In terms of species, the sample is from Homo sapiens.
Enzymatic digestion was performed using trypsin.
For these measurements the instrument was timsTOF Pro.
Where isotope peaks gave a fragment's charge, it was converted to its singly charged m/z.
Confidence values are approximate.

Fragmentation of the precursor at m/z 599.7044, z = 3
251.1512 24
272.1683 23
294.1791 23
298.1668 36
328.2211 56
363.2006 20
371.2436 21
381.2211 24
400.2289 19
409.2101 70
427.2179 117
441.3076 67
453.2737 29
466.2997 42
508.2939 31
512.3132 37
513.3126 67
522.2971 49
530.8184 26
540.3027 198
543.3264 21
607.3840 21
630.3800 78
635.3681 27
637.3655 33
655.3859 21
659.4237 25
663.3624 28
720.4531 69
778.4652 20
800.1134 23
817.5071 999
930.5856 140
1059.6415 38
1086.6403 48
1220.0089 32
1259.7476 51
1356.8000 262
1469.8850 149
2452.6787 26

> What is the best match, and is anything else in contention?
TLILPSLELPVLHVPR
Match confidence: very high

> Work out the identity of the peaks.
ion	m/z
LH internal	251.1512
y2+	272.1683
b3+	328.2211
y3+	371.2436
PSLE internal	427.2179
b4+	441.3076
LELP internal	453.2737
y4+	508.2939
PSLEL internal	540.3027
b6-H2O+	607.3840
y11++	630.3800
y6+	720.4531
y7+	817.5071
y8+	930.5856
y9+	1059.6415
y11+	1259.7476
y12+	1356.8000
y13+	1469.8850

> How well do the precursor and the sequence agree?
The calculated m/z is 599.7047, so the error is -0.6 ppm.

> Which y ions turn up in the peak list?
y2, y3, y4, y6, y7, y8, y9, y11, y12 and y13.

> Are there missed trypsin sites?
Count: 0.